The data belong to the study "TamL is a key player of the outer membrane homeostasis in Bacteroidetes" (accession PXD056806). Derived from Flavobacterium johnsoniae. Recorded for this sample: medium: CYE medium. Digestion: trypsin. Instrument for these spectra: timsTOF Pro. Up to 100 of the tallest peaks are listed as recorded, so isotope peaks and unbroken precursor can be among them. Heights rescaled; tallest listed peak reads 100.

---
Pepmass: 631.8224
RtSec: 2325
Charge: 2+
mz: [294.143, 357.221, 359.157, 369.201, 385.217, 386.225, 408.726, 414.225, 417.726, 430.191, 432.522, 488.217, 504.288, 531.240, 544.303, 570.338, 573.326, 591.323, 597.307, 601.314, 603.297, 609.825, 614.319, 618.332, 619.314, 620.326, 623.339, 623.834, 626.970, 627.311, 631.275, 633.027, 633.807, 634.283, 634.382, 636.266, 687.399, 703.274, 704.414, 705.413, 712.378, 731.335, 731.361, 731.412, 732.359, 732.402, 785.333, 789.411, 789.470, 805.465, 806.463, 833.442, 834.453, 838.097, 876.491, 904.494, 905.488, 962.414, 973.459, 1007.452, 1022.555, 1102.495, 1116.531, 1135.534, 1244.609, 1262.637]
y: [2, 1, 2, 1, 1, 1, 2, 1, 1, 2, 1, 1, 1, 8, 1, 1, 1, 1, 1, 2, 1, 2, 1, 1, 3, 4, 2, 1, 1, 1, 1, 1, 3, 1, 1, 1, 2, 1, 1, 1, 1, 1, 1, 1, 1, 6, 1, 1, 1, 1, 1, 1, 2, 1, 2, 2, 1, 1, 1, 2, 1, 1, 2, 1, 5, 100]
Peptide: RVEFSITAN(-nh3)DK (prob. 0.75); alternatively none of these (prob. 0.25)
Explained peaks: 1262.637 is parent+; 531.240 is y5+; 732.402 is b6+; 619.314 is b5+; 359.157 is y3+; 1116.531 is b10+; 1007.452 is y9+; 601.314 is b5-H2O+; 904.494 is b8+; 876.491 is a8+; 430.191 is y4+; 385.217 is b3+; 731.361 is y7+; 833.442 is b7+; 357.221 is a3+; 732.359 is y7+ M+1; 591.323 is a5+